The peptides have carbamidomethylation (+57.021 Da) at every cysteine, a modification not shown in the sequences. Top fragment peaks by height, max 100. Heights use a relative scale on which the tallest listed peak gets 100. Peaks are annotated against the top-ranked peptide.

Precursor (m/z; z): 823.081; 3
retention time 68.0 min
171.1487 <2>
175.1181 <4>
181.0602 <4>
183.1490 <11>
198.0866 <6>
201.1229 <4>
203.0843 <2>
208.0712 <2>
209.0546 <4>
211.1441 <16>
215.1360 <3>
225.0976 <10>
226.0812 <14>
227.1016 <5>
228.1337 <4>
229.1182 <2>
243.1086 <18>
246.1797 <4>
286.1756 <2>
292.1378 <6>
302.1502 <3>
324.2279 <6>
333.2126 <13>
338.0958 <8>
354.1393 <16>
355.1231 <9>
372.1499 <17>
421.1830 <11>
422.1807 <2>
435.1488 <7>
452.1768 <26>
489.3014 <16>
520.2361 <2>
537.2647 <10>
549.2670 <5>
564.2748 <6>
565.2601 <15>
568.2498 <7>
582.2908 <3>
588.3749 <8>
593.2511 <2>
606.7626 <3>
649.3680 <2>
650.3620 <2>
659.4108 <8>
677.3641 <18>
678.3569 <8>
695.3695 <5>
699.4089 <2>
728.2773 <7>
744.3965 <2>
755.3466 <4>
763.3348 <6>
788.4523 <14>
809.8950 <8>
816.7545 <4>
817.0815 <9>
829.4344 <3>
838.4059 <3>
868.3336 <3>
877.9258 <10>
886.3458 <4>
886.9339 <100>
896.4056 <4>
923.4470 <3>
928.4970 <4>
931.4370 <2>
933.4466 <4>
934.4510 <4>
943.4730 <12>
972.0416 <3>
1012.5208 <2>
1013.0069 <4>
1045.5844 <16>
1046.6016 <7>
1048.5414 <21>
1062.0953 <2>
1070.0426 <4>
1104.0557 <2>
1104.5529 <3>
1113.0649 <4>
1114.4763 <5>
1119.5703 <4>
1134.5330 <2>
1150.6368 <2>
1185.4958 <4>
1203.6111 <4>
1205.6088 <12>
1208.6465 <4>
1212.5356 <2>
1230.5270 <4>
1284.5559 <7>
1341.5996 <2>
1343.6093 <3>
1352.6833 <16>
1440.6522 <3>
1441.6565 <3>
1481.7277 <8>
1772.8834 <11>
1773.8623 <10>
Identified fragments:
  183.1490 PL-CO internal
  201.1229 TV internal
  211.1441 PL internal
  225.0976 b2-H2O
  226.0812 b2-NH3
  227.1016 EP internal
  228.1337 AVG internal
  229.1182 VE internal
  243.1086 b2
  246.1797 y2
  286.1756 y6-NH3 2+
  292.1378 PGH internal
  324.2279 PLI internal
  333.2126 y3
  354.1393 b3-H2O
  355.1231 b3-NH3
  372.1499 b3
  421.1830 PGHE internal
  452.1768 b4-NH3
  489.3014 y5
  549.2670 b10-H2O 2+
  564.2748 b5-H2O
  565.2601 b5-NH3
  568.2498 PGHEF internal
  582.2908 b5
  588.3749 y6
  659.4108 y7
  677.3641 b6-H2O
  695.3695 b6
  728.2773 PGHEFC internal
  788.4523 y8
  809.8950 y15 2+
  817.0815 precursor-H2O 3+
  838.4059 y16 2+
  877.9258 y17-H2O 2+
  886.9339 y17 2+
  896.4056 b16-NH3 2+
  931.4370 b17-H2O 2+
  943.4730 y18 2+
  1045.5844 y11
  1048.5414 y20 2+
  1104.0557 y21-H2O 2+
  1104.5529 y21-NH3 2+
  1113.0649 y21 2+
  1205.6088 y12
  1352.6833 y13
  1481.7277 y14
Top hit: QNEPLIPGHEFCGTVEAVGVSVK
Conf.: 0.99
Other possibilities: none found
Chemical formula: C108H171N29O35S
Monoisotopic mass: 2466.2213 Da
Explained intensity: 72%
Bond coverage: 16 of 22
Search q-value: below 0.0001
Organism: Nasonia vitripennis
Measured neutral mass: 2466.221 Da

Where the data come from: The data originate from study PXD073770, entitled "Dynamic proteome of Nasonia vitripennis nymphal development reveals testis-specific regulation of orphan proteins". Origin (species): Nasonia vitripennis. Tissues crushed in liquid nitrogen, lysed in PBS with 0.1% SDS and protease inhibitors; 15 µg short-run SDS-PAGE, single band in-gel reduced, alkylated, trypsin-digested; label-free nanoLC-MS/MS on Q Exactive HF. The digest was prepared with trypsin. MS used: Q Exactive HF.